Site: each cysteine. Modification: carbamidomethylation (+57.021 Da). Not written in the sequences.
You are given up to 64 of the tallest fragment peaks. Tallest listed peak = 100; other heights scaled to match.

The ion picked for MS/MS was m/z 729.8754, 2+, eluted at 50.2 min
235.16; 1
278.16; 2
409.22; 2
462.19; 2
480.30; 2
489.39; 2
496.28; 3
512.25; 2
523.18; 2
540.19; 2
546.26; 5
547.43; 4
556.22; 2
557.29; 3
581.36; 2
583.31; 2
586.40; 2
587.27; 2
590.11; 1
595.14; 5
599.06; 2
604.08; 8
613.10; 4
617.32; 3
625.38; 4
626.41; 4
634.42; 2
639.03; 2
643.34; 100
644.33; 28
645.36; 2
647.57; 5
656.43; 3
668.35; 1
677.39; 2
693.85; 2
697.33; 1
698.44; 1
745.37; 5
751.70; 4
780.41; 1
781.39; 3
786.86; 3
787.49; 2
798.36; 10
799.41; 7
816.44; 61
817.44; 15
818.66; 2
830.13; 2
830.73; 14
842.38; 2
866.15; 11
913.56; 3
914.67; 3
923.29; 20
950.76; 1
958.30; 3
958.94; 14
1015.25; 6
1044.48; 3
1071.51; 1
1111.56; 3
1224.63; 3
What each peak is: 546.26 -> y5 | 643.34 -> y6 | 617.32 -> b6 | 745.37 -> b7 | 816.44 -> b8 | 913.56 -> b9 | 1111.56 -> b11 | 1224.63 -> b12 | 625.38 -> y6-18 | 798.36 -> b8-18 | 644.33 -> y6+i | 817.44 -> b8+i
Peptide call: TASKTQQAPPTLSE
Est. probability: 99%
Next best: n/a
Modifications: none
Intensity explained: 57%
Source protein: Ribosome-associated protein oga1 (oga1, O42914)
Protein positions: 264-277
Species: Schizosaccharomyces pombe

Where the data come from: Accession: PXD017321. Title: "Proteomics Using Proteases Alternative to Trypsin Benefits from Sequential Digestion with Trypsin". Biological source: Schizosaccharomyces pombe OY26. Conditions of this sample: strain: oy26; material: whole cell lysate; extract: in-gel digest with GluC. The proteins were cleaved with Glu-C. The peptide ions were fragmented by CID; the mass spectrometer was LTQ Orbitrap Elite. Fragments were measured at unit resolution, so match them within 0.5 m/z.